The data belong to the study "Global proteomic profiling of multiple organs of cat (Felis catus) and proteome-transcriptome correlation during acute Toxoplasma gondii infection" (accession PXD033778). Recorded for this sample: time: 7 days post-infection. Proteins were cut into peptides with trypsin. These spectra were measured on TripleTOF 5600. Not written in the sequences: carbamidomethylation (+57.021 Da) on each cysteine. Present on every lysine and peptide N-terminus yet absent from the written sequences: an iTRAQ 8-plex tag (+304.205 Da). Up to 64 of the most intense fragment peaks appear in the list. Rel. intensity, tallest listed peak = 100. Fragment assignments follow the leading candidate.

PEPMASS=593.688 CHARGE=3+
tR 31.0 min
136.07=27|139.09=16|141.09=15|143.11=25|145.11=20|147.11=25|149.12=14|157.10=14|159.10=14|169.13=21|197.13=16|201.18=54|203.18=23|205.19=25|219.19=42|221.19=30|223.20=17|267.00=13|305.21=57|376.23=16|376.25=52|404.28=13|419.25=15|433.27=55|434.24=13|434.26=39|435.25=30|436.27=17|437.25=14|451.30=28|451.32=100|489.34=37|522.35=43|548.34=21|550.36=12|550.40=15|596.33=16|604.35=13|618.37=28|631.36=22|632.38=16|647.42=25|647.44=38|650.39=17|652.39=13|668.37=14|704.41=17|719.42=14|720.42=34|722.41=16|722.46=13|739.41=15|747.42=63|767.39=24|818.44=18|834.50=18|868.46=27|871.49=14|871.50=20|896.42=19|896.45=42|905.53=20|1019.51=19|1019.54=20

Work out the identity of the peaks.
y1 +K 451.32; y2 +V 550.40; y3 +P 647.44; b1 +A 376.25; b2 +L 489.34; b3 +E 618.37; b4 +E 747.42; b5 +A 818.44; b7 +SN 1019.54; a4 719.42; tag ion 305.21

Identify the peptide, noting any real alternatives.
1. ALEEASNLPVK | very strong, 99%

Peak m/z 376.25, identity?
Peak m/z 376.25 -> b1: the first residue (A), charge 1+.

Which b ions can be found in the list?
b1, b2, b3, b4, b5 and b7.

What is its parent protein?
Aminopeptidase (ENPEP, A0ABI7YXB6), residues 517 to 527.

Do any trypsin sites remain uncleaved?
No missed sites.